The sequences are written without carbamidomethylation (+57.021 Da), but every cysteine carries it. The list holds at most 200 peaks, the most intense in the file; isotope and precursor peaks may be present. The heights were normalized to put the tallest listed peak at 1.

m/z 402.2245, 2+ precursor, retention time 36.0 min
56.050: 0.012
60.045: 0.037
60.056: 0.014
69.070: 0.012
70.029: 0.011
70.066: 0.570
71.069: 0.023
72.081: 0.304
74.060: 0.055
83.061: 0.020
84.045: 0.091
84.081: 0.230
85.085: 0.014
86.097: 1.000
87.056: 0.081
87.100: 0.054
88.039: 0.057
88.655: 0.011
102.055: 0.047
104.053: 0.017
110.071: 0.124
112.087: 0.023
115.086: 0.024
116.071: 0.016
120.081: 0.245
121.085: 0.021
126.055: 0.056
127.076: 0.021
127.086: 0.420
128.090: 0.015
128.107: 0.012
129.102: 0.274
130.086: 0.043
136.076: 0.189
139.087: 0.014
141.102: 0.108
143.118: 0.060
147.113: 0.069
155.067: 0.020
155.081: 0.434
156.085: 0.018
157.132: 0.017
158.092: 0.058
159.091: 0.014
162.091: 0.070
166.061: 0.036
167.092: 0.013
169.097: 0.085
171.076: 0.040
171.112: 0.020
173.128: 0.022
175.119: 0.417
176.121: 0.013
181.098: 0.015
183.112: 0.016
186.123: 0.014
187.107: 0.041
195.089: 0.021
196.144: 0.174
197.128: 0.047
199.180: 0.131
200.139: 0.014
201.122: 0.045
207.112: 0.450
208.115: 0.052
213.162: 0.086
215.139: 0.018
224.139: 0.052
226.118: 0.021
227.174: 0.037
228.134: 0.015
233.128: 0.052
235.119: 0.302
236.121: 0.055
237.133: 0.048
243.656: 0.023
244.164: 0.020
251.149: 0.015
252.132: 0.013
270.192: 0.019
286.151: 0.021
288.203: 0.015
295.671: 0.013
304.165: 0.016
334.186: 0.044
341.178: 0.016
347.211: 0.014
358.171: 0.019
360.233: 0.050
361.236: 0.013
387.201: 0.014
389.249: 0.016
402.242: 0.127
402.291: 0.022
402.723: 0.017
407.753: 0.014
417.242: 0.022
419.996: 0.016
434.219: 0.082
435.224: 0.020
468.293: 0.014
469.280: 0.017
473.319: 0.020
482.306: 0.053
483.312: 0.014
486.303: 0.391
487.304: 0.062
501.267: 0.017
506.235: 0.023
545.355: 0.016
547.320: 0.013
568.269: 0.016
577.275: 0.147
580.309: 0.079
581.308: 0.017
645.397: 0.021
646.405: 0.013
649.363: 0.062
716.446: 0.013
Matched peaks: 175.119 [y(1) +R] | 288.203 [y(2) +L] | 389.249 [y(3) +T] | 486.303 [y(4) +P] | 243.656 [y(4)++] | 649.363 [y(5) +Y] | 155.081 [b(2) +GP] | 158.092 [y(1)-NH3] | 270.192 [y(2)-H2O] | 468.293 [y(4)-H2O] | 469.280 [y(4)-NH3] | 127.086 [a(2)] | 197.128 [internal TL-H2O] | 215.139 [internal TL] | 70.066 [P immonium] | 74.060 [T immonium] | 86.097 [L/I immonium] | 112.087 [R-NH3 immonium] | 136.076 [Y immonium] | 71.069 [P immonium isotope] | 87.100 [L/I immonium isotope] | 128.090 [a(2) isotope] | 156.085 [b(2) isotope] | 176.121 [y(1) isotope] | 487.304 [y(4) isotope]
Candidates:
  GPYPTLR (95%)
PTMs: none
Elemental formula: C37H58N10O10
Theoretical neutral mass: 802.4337 Da
Precursor error: +0.9 ppm
Backbone bonds with an ion: 5 of 6
Taxon: Dreissena polymorpha
Measured neutral mass: 802.434 Da

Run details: Organism(s): Dreissena polymorpha. The sample was digested using trypsin. Run on Q Exactive HF.